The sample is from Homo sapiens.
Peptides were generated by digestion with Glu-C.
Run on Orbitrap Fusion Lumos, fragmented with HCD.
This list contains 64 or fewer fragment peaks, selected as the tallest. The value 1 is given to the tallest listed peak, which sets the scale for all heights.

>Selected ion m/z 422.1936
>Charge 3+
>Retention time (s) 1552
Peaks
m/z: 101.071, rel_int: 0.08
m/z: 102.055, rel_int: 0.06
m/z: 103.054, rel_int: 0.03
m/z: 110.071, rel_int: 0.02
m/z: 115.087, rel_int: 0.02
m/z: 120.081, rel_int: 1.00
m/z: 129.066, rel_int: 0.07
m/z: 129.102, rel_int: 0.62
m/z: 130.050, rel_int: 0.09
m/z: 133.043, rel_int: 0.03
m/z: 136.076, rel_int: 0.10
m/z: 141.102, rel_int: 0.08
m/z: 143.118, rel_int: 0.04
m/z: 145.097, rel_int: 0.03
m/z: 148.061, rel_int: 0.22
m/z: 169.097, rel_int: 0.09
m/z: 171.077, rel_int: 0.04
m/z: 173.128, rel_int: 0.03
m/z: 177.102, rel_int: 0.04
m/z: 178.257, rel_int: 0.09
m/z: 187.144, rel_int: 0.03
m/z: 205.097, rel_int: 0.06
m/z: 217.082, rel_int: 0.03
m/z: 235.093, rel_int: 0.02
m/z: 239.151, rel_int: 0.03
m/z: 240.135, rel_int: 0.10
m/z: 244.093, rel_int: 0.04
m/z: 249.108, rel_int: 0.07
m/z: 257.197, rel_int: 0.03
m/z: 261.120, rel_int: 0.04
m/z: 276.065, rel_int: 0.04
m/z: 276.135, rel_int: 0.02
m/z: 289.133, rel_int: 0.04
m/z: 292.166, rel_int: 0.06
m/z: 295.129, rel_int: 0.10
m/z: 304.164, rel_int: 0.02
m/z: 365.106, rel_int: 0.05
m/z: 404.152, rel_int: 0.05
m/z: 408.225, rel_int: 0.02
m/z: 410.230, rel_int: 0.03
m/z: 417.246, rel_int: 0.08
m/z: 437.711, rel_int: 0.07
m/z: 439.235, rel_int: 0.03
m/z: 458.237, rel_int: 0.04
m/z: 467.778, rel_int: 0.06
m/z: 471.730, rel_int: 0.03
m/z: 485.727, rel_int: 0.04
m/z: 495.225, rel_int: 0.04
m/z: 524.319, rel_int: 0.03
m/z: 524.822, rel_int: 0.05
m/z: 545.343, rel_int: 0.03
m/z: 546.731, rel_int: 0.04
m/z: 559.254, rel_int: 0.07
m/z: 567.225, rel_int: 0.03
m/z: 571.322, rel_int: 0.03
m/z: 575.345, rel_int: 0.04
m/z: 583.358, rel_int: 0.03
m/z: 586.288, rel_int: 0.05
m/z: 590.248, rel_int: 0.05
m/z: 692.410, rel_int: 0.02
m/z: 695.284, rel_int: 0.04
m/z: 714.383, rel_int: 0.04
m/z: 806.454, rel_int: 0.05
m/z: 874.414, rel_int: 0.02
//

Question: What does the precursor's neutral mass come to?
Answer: Subtract 1.00728 from the m/z and multiply the result by 3: 1263.559 Da.

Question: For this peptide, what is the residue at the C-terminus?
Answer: Glutamate, i.e. E.

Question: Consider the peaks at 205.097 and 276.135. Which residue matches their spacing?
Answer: Here the gap is 71.038, a match for alanine (A) with its residue mass of 71.037.

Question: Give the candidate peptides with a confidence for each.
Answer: FGADC(+57.02)KYKFE [99%]

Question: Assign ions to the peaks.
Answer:
* 101.071 = int. GA-CO
* 102.055 = immonium E
* 120.081 = immonium F
* 129.066 = int. GA
* 130.050 = y1-H2O
* 133.043 = immonium C(cam)
* 136.076 = immonium Y
* 148.061 = y1
* 177.102 = a2
* 205.097 = b2
* 244.093 = int. GAD
* 276.065 = int. DC(+57.02)
* 276.135 = b3
* 289.133 = int. C(+57.02)K
* 292.166 = int. KY
* 295.129 = y2
* 437.711 = y6(2+)
* 439.235 = int. YKF
* 485.727 = b8(2+)
* 495.225 = y7(2+)
* 567.225 = int. DC(+57.02)KY
* 586.288 = y4
* 714.383 = y5
* 874.414 = y6

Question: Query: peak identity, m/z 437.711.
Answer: The peak at m/z 437.711 is the ion y6(2+), which here means the last 6 residues (CKYKFE), charge 2+.